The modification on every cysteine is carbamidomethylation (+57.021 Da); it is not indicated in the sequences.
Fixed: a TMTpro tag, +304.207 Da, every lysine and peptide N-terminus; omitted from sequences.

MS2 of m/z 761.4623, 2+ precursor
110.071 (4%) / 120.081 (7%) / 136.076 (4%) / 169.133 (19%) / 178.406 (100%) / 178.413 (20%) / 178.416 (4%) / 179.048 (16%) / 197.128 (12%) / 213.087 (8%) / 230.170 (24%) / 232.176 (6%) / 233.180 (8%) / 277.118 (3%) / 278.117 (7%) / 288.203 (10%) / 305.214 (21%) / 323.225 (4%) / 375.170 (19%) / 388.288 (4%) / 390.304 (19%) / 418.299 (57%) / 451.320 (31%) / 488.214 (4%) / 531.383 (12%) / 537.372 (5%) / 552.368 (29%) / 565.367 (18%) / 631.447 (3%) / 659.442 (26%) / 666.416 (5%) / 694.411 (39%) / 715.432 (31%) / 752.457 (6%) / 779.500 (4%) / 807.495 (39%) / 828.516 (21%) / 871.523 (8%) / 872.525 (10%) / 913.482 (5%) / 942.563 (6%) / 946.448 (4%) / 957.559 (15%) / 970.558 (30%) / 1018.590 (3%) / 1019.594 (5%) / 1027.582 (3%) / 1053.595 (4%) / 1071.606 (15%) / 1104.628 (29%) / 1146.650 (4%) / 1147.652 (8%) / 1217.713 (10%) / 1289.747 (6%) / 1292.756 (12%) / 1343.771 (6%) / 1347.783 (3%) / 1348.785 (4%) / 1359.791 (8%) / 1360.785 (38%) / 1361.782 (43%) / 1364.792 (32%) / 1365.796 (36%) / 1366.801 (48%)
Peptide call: LFELYTK - 99%
Elemental formula: C61[13C]14H118N10[15N]4O18; Calculated mass: 1520.9100 Da; Intensity explained: 42%; Species: Homo sapiens; Measured neutral mass: 1520.910 Da; Order not shown by the fragments: none
Fragment assignments: [(451.320, "y1 +K"), (552.368, "y2 +T"), (715.432, "y3 +Y"), (828.516, "y4 +L"), (957.559, "y5 +E"), (1104.628, "y6 +F"), (418.299, "b1 +L"), (565.367, "b2 +F"), (694.411, "b3 +E"), (807.495, "b4 +L"), (970.558, "b5 +Y"), (1071.606, "b6 +T"), (1053.595, "b6-H2O"), (390.304, "a1"), (537.372, "a2"), (666.416, "a3"), (779.500, "a4"), (942.563, "a5"), (752.457, "p-H2O++"), (120.081, "immonium F"), (136.076, "immonium Y"), (305.214, "intact tag")]

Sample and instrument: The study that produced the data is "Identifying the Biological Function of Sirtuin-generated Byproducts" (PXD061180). Origin (species): Homo sapiens. Sample details: strain: HCT116; material: cell lysate; extract: soluble fraction after 48-58 °C heat gradient; multiplexed treatments: water control, O-acetyl-ADP-ribose, ADP-ribose, nicotinamide, NAD, AMP (1 mM each). Proteins were cut into peptides with trypsin. Instrument = Orbitrap Fusion Lumos; fragmentation = HCD.